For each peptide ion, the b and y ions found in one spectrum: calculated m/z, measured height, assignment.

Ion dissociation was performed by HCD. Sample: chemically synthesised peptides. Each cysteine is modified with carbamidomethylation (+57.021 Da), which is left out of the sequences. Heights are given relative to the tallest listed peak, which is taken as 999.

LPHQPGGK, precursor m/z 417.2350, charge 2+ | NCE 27
147.113 60 y1
211.144 115 b2
312.167 953 y6++
358.208 282 y4
360.693 999 y7++
486.267 82 y5
623.326 262 y6
720.379 119 y7

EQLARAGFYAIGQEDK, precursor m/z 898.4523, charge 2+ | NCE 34
147.113 470 y1
258.108 275 b2
262.140 788 y2
371.193 76 b3
391.182 283 y3
518.764 55 b9++
519.241 127 y4
554.283 80 b10++
576.262 999 y5
598.331 172 b5
669.368 44 b6
689.346 309 y6
713.360 36 y13++
726.389 91 b7
760.384 185 y7
833.931 47 y15++
873.458 235 b8
923.447 75 y8
1036.521 260 b9
1070.515 18 y9
1107.558 743 b10
1127.537 56 y10
1198.574 62 y11
1220.642 387 b11
1277.664 332 b12
1354.675 36 y12
1405.722 140 b13
1425.712 40 y13
1534.765 117 b14
1538.796 36 y14
1649.792 146 b15

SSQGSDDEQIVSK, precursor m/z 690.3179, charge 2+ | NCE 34
147.113 302 y1
175.071 218 b2
234.145 999 y2
333.213 665 y3
360.151 82 b4
446.297 266 y4
574.356 186 y5
603.286 33 y11++
703.398 196 y6
818.425 199 y7
933.452 263 y8
1020.484 292 y9
1077.506 994 y10

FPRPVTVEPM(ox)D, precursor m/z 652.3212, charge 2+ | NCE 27
134.045 3 y1
281.080 106 y2
349.703 2 b6++
378.133 999 y3
399.237 6 b7++
401.230 32 b3
463.758 38 b8++
498.282 3 b4
507.176 24 y4
512.285 59 b9++
578.787 6 y10++
585.802 36 b10++
597.351 28 b5
606.244 2 y5
698.398 29 b6
707.292 4 y6
797.467 96 b7
903.413 5 y8
926.509 693 b8
1023.562 3 b9
1059.514 2 y9
1156.567 1 y10

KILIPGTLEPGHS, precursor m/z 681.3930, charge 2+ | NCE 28
242.186 59 b2
243.109 67 y2
300.130 16 y3
355.270 121 b3
397.183 488 y4
447.719 48 y9++
468.354 412 b4
504.261 12 y10++
526.226 33 y5
565.407 11 b5
622.429 8 b6
628.872 69 b12++
639.310 20 y6
723.476 6 b7
740.357 12 y7
797.379 35 y8
836.560 12 b8
894.432 999 y9
965.603 93 b9
1007.516 88 y10
1119.677 32 b11
1120.600 116 y11
1233.684 24 y12

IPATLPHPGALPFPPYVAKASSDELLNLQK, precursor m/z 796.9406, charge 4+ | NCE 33
147.113 199 y1
211.144 360 b2
275.171 126 y2
282.181 115 b3
383.229 227 b4
388.255 161 y3
429.258 65 y7++
442.753 74 b9++
449.249 57 y12+++
478.272 739 b10++
496.313 86 b5
502.298 267 y4
534.814 187 b11++
583.340 142 b12++
592.656 89 y16+++
615.382 86 y5
625.007 999 y17+++
656.874 196 b13++
673.370 118 y12++
705.401 52 b14++
706.381 102 y19+++
709.398 95 b21+++
728.466 60 y6
730.425 150 b7
758.422 100 y14++
819.765 98 b24+++
835.459 54 b16++
857.509 92 y7
888.481 427 y16++
937.007 973 y17++
955.536 457 b10
972.536 109 y8
992.206 70 y28+++
1010.541 72 y18++
1024.557 140 y29+++
1059.068 198 y19++
1059.568 521 y9
1068.620 170 b11
1146.600 273 y10
1217.637 313 y11
1228.165 83 y23++
1229.144 152 b24++
1312.741 112 b13
1345.732 179 y12
1416.769 115 y13

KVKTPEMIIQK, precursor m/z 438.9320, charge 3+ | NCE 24
147.113 573 y1
194.631 23 y3++
228.171 243 b2
229.160 32 b4++
251.173 125 y4++
275.171 232 y2
277.687 72 b5++
316.694 150 y5++
342.208 504 b6++
356.266 81 b3
388.255 802 y3
407.728 336 b7++
429.741 839 y7++
457.313 156 b4
464.270 538 b8++
480.265 105 y8++
501.340 947 y4
520.812 261 b9++
544.313 471 y9++
584.842 430 b10++
593.847 980 y10++
632.380 999 y5
683.409 160 b6
761.423 196 y6
814.449 198 b7
858.475 377 y7
927.533 269 b8
959.523 253 y8
1040.617 107 b9

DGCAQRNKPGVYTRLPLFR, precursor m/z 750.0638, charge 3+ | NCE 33
173.056 40 b2
175.119 999 y1
322.187 55 y2
333.086 136 b3
532.324 157 y4
533.314 73 y8++
645.408 132 y5
659.885 393 y11++
723.933 123 y12++
780.954 198 y13++
802.392 53 b14++
930.421 113 b8
964.002 66 b17++
1037.536 165 b18++

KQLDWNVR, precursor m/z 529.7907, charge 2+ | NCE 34
175.119 340 y1
257.161 135 b2
274.187 53 y2
287.658 5 y4++
345.172 6 y5++
370.245 60 b3
388.230 108 y3
465.743 7 y7++
485.272 60 b4
574.310 707 y4
689.337 420 y5
785.394 29 b6
802.421 999 y6
884.462 11 b7
930.479 948 y7

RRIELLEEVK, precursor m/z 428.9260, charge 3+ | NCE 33
147.113 220 y1
157.108 12 b2++
213.650 1 b3++
246.181 144 y2
278.172 98 b4++
309.179 2 y5++
313.210 7 b2
334.714 57 b5++
375.224 10 y3
391.256 145 b6++
426.294 2 b3
455.777 634 b7++
504.266 21 y4
520.298 999 b8++
555.336 9 b4
569.833 62 b9++
617.350 20 y5
668.420 11 b5
730.435 5 y6
781.504 8 b6
910.547 26 b7
1039.589 26 b8

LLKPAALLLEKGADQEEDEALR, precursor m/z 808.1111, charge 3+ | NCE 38
175.119 354 y1
227.175 299 b2
288.203 68 y2
355.270 26 b3
359.240 254 y3
452.323 36 b4
488.283 658 y4
594.397 136 b6
603.310 212 y5
680.821 192 y12++
707.481 95 b7
732.352 219 y6
745.342 72 y13++
801.884 59 y14++
820.565 30 b8
858.426 59 y15++
861.395 177 y7
914.968 42 y16++
950.487 52 y17++
986.005 56 y18++
989.453 454 y8
1034.531 249 y19++
1098.579 48 y20++
1104.480 216 y9
1175.517 206 y10
1232.539 999 y11
1360.634 476 y12
1489.677 313 y13
1602.761 267 y14
1715.845 104 y15

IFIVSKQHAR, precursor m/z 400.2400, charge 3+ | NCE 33
175.119 269 y1
246.156 121 y2
256.140 8 y4++
261.160 467 b2
320.188 145 y5++
363.704 564 y6++
374.244 10 b3
383.215 285 y3
413.238 585 y7++
469.780 310 y8++
511.274 490 y4
543.314 172 y9++
639.369 212 y5
726.401 999 y6
825.469 514 y7
938.553 18 y8